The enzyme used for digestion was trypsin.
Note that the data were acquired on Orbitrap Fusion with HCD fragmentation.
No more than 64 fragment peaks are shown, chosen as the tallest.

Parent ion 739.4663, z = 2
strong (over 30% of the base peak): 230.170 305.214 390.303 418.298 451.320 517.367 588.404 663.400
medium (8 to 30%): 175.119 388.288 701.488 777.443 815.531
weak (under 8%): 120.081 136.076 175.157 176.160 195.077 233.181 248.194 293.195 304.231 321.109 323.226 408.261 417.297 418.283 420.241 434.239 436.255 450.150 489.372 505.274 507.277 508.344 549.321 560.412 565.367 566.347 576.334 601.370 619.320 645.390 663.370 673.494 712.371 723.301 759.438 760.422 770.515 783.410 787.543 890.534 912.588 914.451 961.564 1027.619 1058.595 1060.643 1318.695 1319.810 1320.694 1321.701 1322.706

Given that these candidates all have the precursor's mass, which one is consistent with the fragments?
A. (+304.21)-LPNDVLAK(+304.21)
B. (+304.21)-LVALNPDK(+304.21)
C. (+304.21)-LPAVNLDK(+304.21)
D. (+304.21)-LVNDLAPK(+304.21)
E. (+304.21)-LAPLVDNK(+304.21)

Candidate B. Compare the matched b and y ions: 4 for A, 13 for B, 6 for C, 6 for D and 5 for E.

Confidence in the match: secure
Annotated peaks: 305.214 (whole tag) | 390.303 (a1) | 418.298 (b1) | 451.320 (y1) | 489.372 (a2) | 517.367 (b2) | 549.321 (y2-NH3) | 560.412 (a3) | 566.347 (y2) | 588.404 (b3) | 645.390 (y3-H2O) | 663.400 (y3) | 673.494 (a4) | 701.488 (b4) | 759.438 (y4-H2O) | 760.422 (y4-NH3) | 777.443 (y4) | 815.531 (b5) | 890.534 (y5) | 912.588 (b6) | 961.564 (y6) | 1027.619 (b7)